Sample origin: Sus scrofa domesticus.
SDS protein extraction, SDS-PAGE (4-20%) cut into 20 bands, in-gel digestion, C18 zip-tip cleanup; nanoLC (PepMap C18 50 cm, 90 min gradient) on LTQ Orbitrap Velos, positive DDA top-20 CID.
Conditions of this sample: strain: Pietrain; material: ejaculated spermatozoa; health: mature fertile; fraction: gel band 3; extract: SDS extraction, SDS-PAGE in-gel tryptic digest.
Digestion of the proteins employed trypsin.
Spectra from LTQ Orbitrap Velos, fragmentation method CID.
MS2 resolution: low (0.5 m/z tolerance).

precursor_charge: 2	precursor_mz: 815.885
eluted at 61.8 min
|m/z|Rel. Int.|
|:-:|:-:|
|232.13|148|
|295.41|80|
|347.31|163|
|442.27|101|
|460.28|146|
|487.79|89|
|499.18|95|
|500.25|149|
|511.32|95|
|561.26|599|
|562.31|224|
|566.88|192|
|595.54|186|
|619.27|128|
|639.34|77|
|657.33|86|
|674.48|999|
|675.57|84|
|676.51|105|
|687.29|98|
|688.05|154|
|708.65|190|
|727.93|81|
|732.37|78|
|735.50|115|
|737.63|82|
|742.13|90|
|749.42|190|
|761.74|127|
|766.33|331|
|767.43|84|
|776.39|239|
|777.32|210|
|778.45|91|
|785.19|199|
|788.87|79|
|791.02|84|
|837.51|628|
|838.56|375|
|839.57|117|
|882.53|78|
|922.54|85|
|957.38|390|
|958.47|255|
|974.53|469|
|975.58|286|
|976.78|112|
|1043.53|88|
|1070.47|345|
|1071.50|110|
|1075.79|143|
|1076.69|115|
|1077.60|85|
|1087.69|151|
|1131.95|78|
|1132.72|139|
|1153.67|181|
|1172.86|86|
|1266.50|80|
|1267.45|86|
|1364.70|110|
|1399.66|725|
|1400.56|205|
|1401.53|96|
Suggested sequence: C[+39.9949]LANGGTHYITLDGR
Reliability: 0.75
Alternative assignments: none of these, 0.25
Peak annotations: 674.48 y6 | 1399.66 b13 | 837.51 y7 | 561.26 y5 | 974.53 y8 | 957.38 b9 | 838.56 y7+i | 1070.47 b10 | 766.33 a8 | 975.58 y8+i | 958.47 b9+i | 776.39 b8-H2O | 562.31 y5+i | 1400.56 b13+i | 566.88 y10^2 | 595.54 y11^2 | 347.31 y3 | 688.05 y13^2 | 232.13 y2 | 460.28 y4 | 1132.72 y10 | 1071.50 b10+i | 442.27 b4 or y4-H2O | 499.18 b5 | 487.79 y8^2 | 657.33 b7 | 675.57 y6+i | 639.34 b7-H2O